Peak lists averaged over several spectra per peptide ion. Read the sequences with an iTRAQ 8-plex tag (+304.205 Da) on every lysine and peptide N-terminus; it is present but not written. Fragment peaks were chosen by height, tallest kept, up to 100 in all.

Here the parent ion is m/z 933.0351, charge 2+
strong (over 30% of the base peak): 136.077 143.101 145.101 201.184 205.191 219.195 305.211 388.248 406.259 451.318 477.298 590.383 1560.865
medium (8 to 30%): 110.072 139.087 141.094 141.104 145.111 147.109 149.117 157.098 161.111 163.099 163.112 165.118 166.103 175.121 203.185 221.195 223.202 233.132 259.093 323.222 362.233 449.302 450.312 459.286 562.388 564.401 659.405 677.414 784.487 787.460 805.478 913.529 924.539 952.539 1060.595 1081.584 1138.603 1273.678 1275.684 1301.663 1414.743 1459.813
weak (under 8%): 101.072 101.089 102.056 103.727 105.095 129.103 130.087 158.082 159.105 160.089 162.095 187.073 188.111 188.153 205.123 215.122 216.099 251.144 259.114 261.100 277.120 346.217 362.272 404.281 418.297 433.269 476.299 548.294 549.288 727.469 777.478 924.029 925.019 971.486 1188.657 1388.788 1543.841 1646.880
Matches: {"TAISQFEGYIK": 0.99}
Modified residues: only the fixed ones
Chemical formula: C72[13C]14H137N19[15N]2O24
Matched intensity: 44%
Bonds covered: 10 of 10
Species: Escherichia coli
Peak labels: immonium Q = 101.072; immonium E = 102.056; immonium Y = 136.077; whole tag = 305.211; b1+ = 406.259; a2+ = 449.302; a2+ iso1 = 450.312; y1+ = 451.318; b2-H2O+ = 459.286; b2+ = 477.298; a3+ = 562.388; y2+ = 564.401; b3+ = 590.383; b4-H2O+ = 659.405; b4+ = 677.414; y3+ = 727.469; a5+ = 777.478; y4+ = 784.487; b5-H2O+ = 787.460; b5+ = 805.478; y5+ = 913.529; parent-H2O++ = 924.029; a6+ = 924.539; b6+ = 952.539; y6+ = 1060.595; b7+ = 1081.584; b8+ = 1138.603; y7+ = 1188.657; a9+ = 1273.678; y8+ = 1275.684; b9+ = 1301.663; y9+ = 1388.788; b10+ = 1414.743; y10+ = 1459.813

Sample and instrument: The sample material stems from Escherichia coli. Peptide fragmentation: HCD.